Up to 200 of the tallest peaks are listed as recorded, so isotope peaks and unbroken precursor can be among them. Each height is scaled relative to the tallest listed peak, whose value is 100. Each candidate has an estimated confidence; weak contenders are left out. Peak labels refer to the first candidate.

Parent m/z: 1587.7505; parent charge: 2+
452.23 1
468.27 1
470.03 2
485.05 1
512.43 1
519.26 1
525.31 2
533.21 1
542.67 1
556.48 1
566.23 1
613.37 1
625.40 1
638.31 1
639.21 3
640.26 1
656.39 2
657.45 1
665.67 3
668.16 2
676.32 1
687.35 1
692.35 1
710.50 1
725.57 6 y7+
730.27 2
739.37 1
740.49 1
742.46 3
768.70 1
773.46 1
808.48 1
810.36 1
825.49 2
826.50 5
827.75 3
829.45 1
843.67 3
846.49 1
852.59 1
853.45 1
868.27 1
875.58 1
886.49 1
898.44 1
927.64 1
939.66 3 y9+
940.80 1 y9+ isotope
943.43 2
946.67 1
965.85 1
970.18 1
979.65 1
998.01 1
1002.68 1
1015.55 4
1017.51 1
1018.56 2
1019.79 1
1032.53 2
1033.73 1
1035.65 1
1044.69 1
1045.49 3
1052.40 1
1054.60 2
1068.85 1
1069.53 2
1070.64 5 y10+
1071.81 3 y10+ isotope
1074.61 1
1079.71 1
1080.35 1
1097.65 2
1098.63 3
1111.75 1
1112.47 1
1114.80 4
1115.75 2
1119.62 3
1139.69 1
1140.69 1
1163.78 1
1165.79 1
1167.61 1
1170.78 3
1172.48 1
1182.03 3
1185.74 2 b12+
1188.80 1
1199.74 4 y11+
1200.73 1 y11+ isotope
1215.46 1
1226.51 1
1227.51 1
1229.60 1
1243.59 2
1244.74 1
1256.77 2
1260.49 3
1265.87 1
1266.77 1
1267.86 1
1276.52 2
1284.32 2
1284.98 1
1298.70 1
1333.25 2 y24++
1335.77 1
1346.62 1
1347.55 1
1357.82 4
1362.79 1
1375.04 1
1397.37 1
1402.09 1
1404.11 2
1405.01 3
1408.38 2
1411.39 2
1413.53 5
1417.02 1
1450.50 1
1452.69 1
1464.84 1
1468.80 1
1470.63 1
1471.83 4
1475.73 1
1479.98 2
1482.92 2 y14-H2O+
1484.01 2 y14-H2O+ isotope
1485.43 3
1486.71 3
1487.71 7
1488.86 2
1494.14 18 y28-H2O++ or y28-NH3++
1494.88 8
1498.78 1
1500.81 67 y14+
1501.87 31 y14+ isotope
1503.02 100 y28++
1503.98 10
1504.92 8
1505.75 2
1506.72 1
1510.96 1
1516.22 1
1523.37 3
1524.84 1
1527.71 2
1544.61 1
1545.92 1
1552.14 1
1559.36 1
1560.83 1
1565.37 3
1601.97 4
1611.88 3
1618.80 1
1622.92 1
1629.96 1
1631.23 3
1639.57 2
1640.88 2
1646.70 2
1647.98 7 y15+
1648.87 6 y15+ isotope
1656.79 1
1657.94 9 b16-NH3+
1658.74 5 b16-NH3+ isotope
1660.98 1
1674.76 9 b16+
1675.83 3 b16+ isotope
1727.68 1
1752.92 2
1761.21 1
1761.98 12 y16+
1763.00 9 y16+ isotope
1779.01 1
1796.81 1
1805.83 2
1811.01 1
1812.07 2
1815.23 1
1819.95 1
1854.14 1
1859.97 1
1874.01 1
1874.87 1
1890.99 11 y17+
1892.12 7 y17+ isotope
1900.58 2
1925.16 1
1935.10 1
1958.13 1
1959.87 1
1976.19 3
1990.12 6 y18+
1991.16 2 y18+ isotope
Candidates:
1. GIPGGQMANTEEVENFPGFEMITGPDLSTK[Label:13C(6)15N(2)] | confident
PTMs: a heavy SILAC label on K30
Chemical formula: C131[13C]6H212N32[15N]2O48S2
Calculated monoisotopic mass: 3173.4777 Da
Mass error: +2.8 ppm
Cleavages seen: 11 of 29
Protein: Thioredoxin reductase (trxB, P66010)

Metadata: Taxonomy: Staphylococcus aureus subsp. aureus str. Newman. The peptides result from digestion with trypsin. Precursors were fragmented using CID. Low-resolution MS/MS; allow 0.5 m/z on fragment masses.